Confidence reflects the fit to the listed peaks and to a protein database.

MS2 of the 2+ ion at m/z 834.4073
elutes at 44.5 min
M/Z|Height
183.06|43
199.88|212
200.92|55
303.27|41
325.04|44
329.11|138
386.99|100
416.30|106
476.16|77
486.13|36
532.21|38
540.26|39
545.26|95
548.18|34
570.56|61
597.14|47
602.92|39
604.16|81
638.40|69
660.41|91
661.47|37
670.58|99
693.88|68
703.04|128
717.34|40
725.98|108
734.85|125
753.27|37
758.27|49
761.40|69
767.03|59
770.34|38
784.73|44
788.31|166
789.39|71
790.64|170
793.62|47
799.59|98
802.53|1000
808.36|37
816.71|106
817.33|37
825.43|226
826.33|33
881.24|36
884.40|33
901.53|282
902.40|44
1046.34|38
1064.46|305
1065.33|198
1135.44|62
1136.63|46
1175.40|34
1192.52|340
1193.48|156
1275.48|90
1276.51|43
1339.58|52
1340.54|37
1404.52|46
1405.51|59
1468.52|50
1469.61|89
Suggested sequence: AQEM[Oxidation]GAYLQDELRK
ID confidence: 99%
Modified residues: oxidation on M4 | Chemical formula: C70H114N20O25S | Calculated mass: 1666.7985 Da | Precursor error: +0.9 ppm | Explained intensity: 49% | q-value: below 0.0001 | Protein match: Acetylornithine aminotransferase (argD, D6GTY0) | Observed mass: 1666.800 Da | Residues whose order the peaks leave open: A1-Q2, R13-K14
Ion assignments: 183.06 b(2)-NH3, 303.27 y(2), 329.11 b(3), 416.30 y(3), 476.16 b(4), 545.26 y(4), 604.16 b(6), 660.41 y(5), 661.47 y(5) 13C, 670.58 y(11)++, 725.98 y(12)-H2O++, 734.85 y(12)++, 770.34 y(6)-H2O, 788.31 y(6), 789.39 y(6) 13C, 825.43 p-H2O++, 884.40 y(7)-NH3, 901.53 y(7), 902.40 y(7) 13C, 1064.46 y(8), 1065.33 y(8) 13C, 1135.44 y(9), 1136.63 y(9) 13C, 1192.52 y(10), 1193.48 y(10) 13C, 1339.58 y(11), 1340.54 y(11) 13C, 1468.52 y(12)

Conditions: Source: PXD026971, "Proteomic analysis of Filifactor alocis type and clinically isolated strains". The sample was taken from Filifactor alocis. Recorded for this sample: material: cells; medium: fastidious anaerobe agar; time: 3 days; extract: tryptic digest (PreOmics iST). Enzymatic digestion was performed using trypsin. Instrument used: Orbitrap Fusion. Fragmentation used: HCD. Low-resolution MS/MS; allow 0.5 m/z on fragment masses.